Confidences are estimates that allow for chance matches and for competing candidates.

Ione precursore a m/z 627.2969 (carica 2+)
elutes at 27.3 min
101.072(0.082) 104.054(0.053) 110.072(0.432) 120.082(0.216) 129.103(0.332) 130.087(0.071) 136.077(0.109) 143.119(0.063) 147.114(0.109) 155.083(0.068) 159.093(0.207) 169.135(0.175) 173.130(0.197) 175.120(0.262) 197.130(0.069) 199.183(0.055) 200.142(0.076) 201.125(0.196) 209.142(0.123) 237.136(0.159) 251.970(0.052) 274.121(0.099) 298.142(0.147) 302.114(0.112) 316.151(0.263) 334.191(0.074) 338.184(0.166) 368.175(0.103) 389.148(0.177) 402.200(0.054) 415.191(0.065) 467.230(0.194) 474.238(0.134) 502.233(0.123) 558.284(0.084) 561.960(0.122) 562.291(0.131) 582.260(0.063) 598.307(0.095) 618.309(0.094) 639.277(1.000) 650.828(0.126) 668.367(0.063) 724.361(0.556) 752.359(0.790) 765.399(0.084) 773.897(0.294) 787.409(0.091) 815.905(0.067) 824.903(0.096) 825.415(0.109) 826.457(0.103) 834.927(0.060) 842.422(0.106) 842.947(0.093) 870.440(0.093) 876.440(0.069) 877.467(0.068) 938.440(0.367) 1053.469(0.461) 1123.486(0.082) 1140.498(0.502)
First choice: ISDWLGDEYR (near certain)
Monoisotopic mass: 1252.5724 Da; Bonds covered: 9 of 9; Source protein: Aminotransferase class-III (DEACI_1161, A0A8S0XVT4); Location: 102-111; Taxon: Acididesulfobacillus acetoxydans; Stretches of unproven order: none
Annotated peaks: y1 = 175.120, y2 = 338.184, y3 = 467.230, y4 = 582.260, y5 = 639.277, y6 = 752.359, y7 = 938.440, y8 = 1053.469, y9 = 1140.498, b2 = 201.125, b3 = 316.151, b4 = 502.233, y6-NH3²⁺ = 368.175, y9-NH3 = 1123.486, b3-H2O = 298.142, a2 = 173.130, a4 = 474.238, int(DW-CO) = 274.121, int(DW) = 302.114, int(SDW) = 389.148, imm Y = 136.077, imm W = 159.093

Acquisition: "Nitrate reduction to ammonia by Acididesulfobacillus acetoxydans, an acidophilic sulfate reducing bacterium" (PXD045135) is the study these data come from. This one is from Acididesulfobacillus acetoxydans. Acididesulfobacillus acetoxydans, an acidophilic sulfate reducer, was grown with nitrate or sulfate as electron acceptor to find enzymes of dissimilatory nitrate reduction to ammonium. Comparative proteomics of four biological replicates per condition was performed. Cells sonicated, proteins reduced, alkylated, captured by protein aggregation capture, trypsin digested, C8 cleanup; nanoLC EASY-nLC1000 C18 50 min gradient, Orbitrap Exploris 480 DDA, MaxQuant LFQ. Sample conditions: strain: DSM 29876; material: cells; medium: anoxic basal medium with glycerol and yeast extract; time: mid-exponential phase; treatment: nitrate as electron acceptor (20 mM nitrate). Enzyme: trypsin. Acquired on Orbitrap Exploris 480 with HCD.